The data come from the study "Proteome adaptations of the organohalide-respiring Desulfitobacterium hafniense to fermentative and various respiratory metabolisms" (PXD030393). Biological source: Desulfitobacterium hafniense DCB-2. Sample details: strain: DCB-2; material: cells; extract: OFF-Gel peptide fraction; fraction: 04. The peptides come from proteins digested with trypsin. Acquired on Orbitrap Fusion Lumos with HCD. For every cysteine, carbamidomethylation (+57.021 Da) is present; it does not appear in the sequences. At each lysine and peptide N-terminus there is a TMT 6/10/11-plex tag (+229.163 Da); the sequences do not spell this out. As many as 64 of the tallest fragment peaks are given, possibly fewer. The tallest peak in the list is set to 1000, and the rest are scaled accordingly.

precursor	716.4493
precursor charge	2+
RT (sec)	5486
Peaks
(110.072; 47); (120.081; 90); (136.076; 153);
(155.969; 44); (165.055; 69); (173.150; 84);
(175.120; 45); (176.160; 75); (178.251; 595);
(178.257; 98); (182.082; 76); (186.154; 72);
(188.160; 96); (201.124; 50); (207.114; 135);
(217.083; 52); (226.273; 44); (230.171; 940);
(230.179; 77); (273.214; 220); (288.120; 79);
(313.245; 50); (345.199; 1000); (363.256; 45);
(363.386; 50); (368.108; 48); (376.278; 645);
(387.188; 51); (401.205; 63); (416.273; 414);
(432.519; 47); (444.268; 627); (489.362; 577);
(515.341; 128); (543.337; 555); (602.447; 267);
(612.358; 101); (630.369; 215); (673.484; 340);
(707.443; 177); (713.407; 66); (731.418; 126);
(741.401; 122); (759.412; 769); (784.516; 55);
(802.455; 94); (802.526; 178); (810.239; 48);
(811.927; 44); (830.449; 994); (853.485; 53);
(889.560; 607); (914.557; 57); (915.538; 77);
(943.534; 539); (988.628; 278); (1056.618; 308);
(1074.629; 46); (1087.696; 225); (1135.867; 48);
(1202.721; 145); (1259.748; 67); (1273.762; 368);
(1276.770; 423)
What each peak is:
y1: 376.278
y2: 489.362
y3: 602.447
y4: 673.484
y5: 802.526
y6: 889.560
y7: 988.628
y8: 1087.696
b1: 345.199
b2: 444.268
b3: 543.337
b4: 630.369
b5: 759.412
b6: 830.449
b7: 943.534
b8: 1056.618
y5-H2O: 784.516
b4-H2O: 612.358
b5-H2O: 741.401
a2: 416.273
a3: 515.341
a5: 731.418
a6: 802.455
a7: 915.538
parent-H2O^2+: 707.443
internal SE: 217.083
internal SEA: 288.120
internal VSEA: 387.188
internal SEAI: 401.205
intact tag: 230.171
Proposed sequence: DVVSEAILK
ID confidence: 99%
Not ruled out: none
Molecular formula: C59[13C]8H116N12[15N]2O19; Precursor mass error: +6.3 ppm; Explained intensity: 74%; Bond coverage: 8 of 8; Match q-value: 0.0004; Measured neutral mass: 1430.884 Da; Residues whose order the peaks leave open: none